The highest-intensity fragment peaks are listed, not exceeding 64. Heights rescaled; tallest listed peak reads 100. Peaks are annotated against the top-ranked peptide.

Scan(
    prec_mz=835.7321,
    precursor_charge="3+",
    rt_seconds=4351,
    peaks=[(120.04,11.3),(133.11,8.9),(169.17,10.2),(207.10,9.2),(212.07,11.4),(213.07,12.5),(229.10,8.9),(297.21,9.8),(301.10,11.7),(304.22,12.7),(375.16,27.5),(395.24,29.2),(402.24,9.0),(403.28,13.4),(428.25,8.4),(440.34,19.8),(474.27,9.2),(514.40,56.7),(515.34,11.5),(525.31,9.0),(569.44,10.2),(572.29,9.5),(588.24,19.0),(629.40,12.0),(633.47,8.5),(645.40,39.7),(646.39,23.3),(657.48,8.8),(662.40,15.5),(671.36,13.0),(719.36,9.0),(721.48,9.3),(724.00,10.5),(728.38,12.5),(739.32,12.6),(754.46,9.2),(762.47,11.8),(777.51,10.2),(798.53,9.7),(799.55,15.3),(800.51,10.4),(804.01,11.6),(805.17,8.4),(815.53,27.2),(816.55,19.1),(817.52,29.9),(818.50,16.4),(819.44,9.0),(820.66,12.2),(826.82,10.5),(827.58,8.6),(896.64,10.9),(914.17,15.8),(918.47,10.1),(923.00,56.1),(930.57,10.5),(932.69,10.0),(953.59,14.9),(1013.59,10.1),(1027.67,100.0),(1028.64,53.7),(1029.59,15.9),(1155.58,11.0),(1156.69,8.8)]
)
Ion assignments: immonium F at 120.04, b3 at 395.24, y4 at 402.24, y11^2 at 514.40, y7 at 645.40, b6 at 662.40, y15^2 at 721.48, y9-NH3 at 798.53, y9 at 815.53, y10 at 930.57, y11 at 1027.67, y11 iso1 at 1028.64, y12 at 1155.58, y12 iso1 at 1156.69
Best match: AYC[+57.0215]APVPSAFASQQPN[+0.9840]GLGGEAGVR
How sure: probable, 85%
Molecular formula: C108H165N31O36S
Theoretical neutral mass: 2504.1754 Da
Mass error: -0.4 ppm
Explained intensity: 37%
Bonds covered: 9 of 24
From protein: Uncharacterized protein (TGME49_211060, A0A125YZK0)
Protein's organism: Toxoplasma gondii

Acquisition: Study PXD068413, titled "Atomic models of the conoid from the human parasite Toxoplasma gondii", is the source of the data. The sample comes from Toxoplasma gondii. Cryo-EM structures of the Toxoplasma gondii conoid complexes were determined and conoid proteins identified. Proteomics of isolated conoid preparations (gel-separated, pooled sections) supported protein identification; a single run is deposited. Protein cleavage by trypsin. Which instrument? Orbitrap Eclipse. The fragment scans are low resolution (about ±0.5 m/z).